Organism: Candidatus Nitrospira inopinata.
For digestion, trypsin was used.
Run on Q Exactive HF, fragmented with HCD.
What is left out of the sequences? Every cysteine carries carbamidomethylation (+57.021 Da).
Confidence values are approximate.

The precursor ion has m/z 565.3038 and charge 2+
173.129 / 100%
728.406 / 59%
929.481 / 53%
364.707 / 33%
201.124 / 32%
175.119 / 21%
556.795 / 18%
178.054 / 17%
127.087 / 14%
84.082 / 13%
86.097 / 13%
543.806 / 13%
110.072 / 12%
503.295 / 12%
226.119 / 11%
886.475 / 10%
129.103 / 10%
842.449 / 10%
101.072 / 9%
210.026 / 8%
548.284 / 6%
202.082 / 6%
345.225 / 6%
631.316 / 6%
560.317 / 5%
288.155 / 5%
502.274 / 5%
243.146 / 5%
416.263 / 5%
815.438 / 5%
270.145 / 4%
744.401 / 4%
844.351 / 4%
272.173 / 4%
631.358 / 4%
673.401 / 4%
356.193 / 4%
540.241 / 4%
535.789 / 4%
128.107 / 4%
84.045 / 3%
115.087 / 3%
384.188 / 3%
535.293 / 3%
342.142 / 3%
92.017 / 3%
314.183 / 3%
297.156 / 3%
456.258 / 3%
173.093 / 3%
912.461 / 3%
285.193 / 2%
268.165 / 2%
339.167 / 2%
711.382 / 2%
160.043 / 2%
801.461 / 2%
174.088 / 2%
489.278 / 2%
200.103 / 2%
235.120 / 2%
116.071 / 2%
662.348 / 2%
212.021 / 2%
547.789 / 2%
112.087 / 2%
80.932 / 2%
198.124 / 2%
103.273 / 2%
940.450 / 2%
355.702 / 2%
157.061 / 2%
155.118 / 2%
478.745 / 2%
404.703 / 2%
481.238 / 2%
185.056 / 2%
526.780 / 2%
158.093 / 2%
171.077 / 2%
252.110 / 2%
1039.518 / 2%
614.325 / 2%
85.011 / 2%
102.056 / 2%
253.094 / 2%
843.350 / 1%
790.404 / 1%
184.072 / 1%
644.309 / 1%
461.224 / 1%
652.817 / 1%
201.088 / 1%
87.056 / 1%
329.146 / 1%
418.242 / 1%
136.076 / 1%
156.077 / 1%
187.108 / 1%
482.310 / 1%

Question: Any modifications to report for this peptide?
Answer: No reportable modification.

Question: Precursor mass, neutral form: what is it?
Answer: 1128.593 Da, which is the difference m/z − 1.00728 multiplied by 2.

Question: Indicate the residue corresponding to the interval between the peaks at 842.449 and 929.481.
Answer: The gap equals 87.032 and corresponds to serine (S), which has a residue mass of 87.032.

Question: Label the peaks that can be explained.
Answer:
immonium Q-NH3: 84.045
immonium L/I: 86.097
immonium N: 87.056
immonium Q: 101.072
immonium R-NH3: 112.087
y1-NH3: 158.093
a2: 173.129
int(SN-CO): 174.088
y1: 175.119
int(SN-H2O): 184.072
int(VS): 187.108
int(PQ-CO): 198.124
b2: 201.124
int(SN): 202.082
int(PQ): 226.119
y5-H2O^2: 243.146
b3-H2O: 270.145
b3: 288.155
y3: 345.225
y7-H2O^2: 355.702
y7-NH3^2: 356.193
y7^2: 364.707
b4-H2O: 384.188
y4: 416.263
b5-H2O: 481.238
y5: 503.295
precursor-NH3^2: 556.795
y6-NH3: 614.325
y6: 631.358
y7-NH3: 711.382
y7: 728.406
y8: 842.449
y9-NH3: 912.461
y9: 929.481

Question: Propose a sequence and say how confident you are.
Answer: TVSNPQSAGLR
Certainty: 99%

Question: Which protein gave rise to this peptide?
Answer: Ysc84 actin-binding domain-containing protein (NITINOP_0833, A0A0S4KR67), residues 213 to 223.

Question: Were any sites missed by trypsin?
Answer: Missed cleavages: none.

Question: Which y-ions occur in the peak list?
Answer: y1, y3, y4, y5, y6, y7, y8 and y9.

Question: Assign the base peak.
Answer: m/z 173.129 is labelled a2, which refers to the first 2 residues (TV), charge 1+, minus CO.